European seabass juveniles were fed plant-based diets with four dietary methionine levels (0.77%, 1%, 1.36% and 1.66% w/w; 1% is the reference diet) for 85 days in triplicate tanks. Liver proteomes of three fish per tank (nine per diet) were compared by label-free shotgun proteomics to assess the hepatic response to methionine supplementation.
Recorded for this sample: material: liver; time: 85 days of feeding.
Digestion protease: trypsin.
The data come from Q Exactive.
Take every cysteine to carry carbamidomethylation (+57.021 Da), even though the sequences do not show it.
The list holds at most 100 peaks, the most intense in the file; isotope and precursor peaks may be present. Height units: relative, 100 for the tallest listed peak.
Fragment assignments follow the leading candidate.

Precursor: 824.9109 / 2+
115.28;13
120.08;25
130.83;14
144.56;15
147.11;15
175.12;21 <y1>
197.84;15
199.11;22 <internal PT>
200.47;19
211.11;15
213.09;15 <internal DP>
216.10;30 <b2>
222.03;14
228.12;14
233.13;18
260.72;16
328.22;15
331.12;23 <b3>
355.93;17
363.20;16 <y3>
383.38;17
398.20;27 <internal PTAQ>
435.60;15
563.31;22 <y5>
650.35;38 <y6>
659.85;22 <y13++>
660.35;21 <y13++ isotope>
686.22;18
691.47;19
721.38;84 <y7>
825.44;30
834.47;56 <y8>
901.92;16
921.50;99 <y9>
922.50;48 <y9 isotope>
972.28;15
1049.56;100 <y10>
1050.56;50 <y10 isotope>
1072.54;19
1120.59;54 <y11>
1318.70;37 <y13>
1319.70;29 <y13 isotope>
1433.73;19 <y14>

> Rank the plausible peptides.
{"TNDPTAQSLASSLSTR": "99%"}